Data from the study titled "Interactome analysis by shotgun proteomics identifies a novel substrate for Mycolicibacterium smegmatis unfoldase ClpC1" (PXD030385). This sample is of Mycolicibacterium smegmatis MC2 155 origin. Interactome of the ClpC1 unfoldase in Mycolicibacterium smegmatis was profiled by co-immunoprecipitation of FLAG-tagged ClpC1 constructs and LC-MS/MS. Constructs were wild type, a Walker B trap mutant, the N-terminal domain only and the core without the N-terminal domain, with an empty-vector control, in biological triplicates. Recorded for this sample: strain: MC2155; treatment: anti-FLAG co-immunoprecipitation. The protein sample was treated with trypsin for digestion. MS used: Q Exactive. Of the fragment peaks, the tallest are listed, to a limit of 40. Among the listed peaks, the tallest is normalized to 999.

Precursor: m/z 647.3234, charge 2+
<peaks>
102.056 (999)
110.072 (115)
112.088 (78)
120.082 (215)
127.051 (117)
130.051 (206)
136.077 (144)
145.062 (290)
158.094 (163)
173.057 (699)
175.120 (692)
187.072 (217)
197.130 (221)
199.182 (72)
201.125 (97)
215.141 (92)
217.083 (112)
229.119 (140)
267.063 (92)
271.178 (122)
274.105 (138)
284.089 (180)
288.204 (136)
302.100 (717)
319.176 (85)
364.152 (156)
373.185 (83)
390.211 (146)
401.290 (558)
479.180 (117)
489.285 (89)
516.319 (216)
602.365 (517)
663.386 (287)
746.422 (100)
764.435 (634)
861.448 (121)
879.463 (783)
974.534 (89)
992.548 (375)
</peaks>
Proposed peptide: DGELDTFDLLR [99%]
Mods: none; Formula: C56H88N14O21; Precursor error: +5.7 ppm; Intensity explained: 81%; Measured neutral mass: 1292.632 Da; Order not shown by the fragments: D1-G2
Labelled peaks: imm(E) (102.056), imm(R-NH3) (112.088), imm(F) (120.082), a2+ (145.062), y1-NH3+ (158.094), b2+ (173.057), y1+ (175.120), int. GE (187.072), int. LD-CO (201.125), int. DT (217.083), int. LD (229.119), y2-NH3+ (271.178), a3+ (274.105), b3-H2O+ (284.089), y2+ (288.204), b3+ (302.100), int. DTF (364.152), y3+ (401.290), int. DTFD (479.180), y4+ (516.319), y5+ (663.386), y6-H2O+ (746.422), y6+ (764.435), y7-H2O+ (861.448), y7+ (879.463), y8-H2O+ (974.534), y8+ (992.548)